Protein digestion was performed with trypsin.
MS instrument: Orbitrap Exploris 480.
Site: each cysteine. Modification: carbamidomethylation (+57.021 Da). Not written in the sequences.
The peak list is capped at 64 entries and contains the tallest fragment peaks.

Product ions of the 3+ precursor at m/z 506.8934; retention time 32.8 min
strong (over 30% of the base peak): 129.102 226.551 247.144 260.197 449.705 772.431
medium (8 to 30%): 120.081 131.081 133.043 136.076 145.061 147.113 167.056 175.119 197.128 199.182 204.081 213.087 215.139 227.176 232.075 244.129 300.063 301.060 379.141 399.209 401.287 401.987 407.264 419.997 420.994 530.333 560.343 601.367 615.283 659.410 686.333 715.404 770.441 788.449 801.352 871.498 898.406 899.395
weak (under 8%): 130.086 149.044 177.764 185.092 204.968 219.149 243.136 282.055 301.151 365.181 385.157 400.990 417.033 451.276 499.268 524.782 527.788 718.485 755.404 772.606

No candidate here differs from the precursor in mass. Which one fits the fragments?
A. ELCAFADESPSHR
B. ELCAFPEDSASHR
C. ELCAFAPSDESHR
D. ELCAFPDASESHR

D.

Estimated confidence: 0.99
Annotated peaks: y(1) at 175.12, y(3) at 399.21, y(5) at 615.28, y(6) at 686.33, y(7) at 801.35, y(8) at 898.41, y(8)++ at 449.71, b(2) at 243.14, b(3)-H2O at 385.16, a(2) at 215.14, immonium F at 120.08, immonium C(cam) at 133.04